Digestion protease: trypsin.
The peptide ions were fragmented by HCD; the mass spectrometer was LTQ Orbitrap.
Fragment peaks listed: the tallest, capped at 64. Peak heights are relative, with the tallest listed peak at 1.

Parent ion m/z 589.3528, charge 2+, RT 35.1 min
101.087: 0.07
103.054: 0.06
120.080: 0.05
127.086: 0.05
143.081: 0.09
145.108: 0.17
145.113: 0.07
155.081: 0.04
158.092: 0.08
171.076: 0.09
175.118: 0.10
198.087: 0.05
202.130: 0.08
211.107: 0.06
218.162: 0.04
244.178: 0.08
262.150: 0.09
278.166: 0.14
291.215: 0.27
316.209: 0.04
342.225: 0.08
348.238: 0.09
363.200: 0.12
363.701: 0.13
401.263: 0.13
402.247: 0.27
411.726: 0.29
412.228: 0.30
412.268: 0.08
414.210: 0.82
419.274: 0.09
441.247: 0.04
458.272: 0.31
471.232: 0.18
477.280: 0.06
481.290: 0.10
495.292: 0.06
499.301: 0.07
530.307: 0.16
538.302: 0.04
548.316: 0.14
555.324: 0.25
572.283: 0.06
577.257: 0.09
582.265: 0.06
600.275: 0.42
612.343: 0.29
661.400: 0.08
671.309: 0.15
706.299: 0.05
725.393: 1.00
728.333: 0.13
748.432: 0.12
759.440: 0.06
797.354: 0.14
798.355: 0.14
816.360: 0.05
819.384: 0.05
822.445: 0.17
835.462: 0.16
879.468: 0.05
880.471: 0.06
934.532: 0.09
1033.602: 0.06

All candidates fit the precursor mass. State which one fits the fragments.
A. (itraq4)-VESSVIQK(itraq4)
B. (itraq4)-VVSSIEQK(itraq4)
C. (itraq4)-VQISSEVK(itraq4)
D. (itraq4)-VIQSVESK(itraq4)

(itraq4)-VVSSIEQK(itraq4), candidate B.

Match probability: 99%
Marked peaks: 291.215 y1+, 419.274 y2+, 548.316 y3+, 661.400 y4+, 748.432 y5+, 835.462 y6+, 934.532 y7+, 244.178 b1+, 759.440 b6+, 401.263 y2-H2O+, 402.247 y2-NH3+, 530.307 y3-H2O+, 412.268 b3-H2O+, 499.301 b4-H2O+, 145.108 tag ion